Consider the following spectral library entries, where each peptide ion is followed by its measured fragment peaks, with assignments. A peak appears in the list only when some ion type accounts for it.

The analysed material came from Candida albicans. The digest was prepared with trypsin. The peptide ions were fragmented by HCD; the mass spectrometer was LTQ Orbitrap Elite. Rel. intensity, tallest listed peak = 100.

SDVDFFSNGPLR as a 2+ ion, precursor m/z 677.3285
#1 {120.0817, 100} "immonium F"
#2 {158.0934, 8} "y1-17"
#3 {175.0722, 14} "a2"
#4 {175.1201, 44} "y1"
#5 {203.0679, 38} "b2"
#6 {302.1347, 8} "b3"
#7 {330.1320, 8} "int. DVD"
#8 {417.1671, 17} "b4"
#9 {442.2785, 13} "y4"
#10 {556.3268, 12} "y5"
#11 {643.3560, 47} "y6"
#12 {790.4243, 55} "y7"
#13 {937.4969, 33} "y8"
#14 {1052.5227, 43} "y9"
Assignment confidence: firm, 99%

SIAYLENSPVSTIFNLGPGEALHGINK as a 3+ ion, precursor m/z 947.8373
#1 {110.0724, 27} "immonium H"
#2 {120.0818, 72} "immonium F"
#3 {129.1033, 87} "y1-18"
#4 {130.0873, 19} "y1-17"
#5 {136.0767, 78} "immonium Y"
#6 {147.1140, 50} "y1"
#7 {173.1299, 100} "a2"
#8 {183.1140, 17} "b2-18"
#9 {201.1248, 100} "b2"
#10 {212.1049, 31} "int. GPG"
#11 {244.1310, 20} "y2-17"
#12 {254.1512, 15} "b3-18"
#13 {261.1582, 26} "y2"
#14 {268.1666, 22} "int. LGP"
#15 {272.1619, 85} "b3"
#16 {314.1725, 15} "int. EAL"
#17 {407.2318, 15} "a4"
#18 {431.2681, 25} "y4"
#19 {435.2255, 23} "b4"
#20 {568.3281, 28} "y5"
#21 {938.4872, 16} "y9"
#22 {982.5485, 24} "y19(2+)"
#23 {1035.5685, 35} "y10"
#24 {1092.5874, 59} "y11"
#25 {1205.6492, 29} "y12"
#26 {1319.6959, 14} "y13"
#27 {1466.7572, 25} "y14"
Assignment confidence: firm, 99%

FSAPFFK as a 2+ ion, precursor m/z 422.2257
#1 {120.0817, 100} "immonium F"
#2 {129.1031, 15} "y1-18"
#3 {130.0871, 9} "y1-17"
#4 {147.1136, 18} "y1"
#5 {207.1140, 11} "a2"
#6 {217.0987, 10} "b2-18"
#7 {235.1087, 3} "b2"
#8 {256.1307, 3} "int. SAP"
#9 {269.6564, 2} "y4(2+)"
#10 {276.1722, 2} "y2-18"
#11 {288.1360, 1} "b3-18"
#12 {294.1828, 13} "y2"
#13 {316.1675, 3} "int. APF"
#14 {392.1980, 3} "int. PFF"
#15 {403.1985, 1} "b4"
#16 {441.2529, 3} "y3"
#17 {538.3058, 15} "y4"
#18 {609.3424, 5} "y5"
#19 {696.3758, 7} "y6"
Assignment confidence: firm, 99%